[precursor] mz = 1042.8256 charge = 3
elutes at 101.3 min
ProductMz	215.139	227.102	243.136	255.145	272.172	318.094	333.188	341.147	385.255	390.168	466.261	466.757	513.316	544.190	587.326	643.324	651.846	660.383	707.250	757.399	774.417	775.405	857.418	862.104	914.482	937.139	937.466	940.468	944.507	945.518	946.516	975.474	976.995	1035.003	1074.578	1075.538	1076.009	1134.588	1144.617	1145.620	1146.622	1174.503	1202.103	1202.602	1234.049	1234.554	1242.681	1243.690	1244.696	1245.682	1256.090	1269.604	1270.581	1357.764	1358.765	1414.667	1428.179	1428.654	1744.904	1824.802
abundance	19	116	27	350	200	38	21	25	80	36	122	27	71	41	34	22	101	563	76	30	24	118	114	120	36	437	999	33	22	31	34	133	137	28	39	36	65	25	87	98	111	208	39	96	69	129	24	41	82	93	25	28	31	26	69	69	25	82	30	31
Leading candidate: SDDPEYPRVDTYGSLEELERDFGALPR - 0.90
Chemical formula: C136H204N36O49; Precursor mass error: -0.9 ppm; Intensity explained: 74%; Precursor neutral mass: 3125.455 Da
Identified fragments: {"272.172": "y2", "385.255": "y3", "513.316": "y5", "660.383": "y6", "775.405": "y7", "466.261": "y8(2+)", "587.326": "y10(2+)", "651.846": "y11(2+)", "976.995": "y17(2+)", "937.139": "y24(3+)", "975.474": "y25(3+)", "318.094": "b3", "544.190": "b5", "707.250": "b6", "1174.503": "b10", "1824.802": "b16", "1234.049": "b21(2+)", "255.145": "y2-17", "757.399": "y7-18", "914.482": "y8-17", "643.324": "y11-17(2+)", "1075.538": "y19-17(2+)", "1202.103": "y21-17(2+)", "215.139": "int(LE-28)", "227.102": "int(PE)", "243.136": "int(LE)", "390.168": "int(PEY)", "937.466": "y24(3+) iso1", "1202.602": "y21-17(2+) iso1", "1234.554": "b21(2+) iso1"}

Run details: Organism: Microbacterium sp. Sample conditions: strain: HG3. The protein sample was treated with trypsin for digestion. The measurements were made on Q Exactive HF.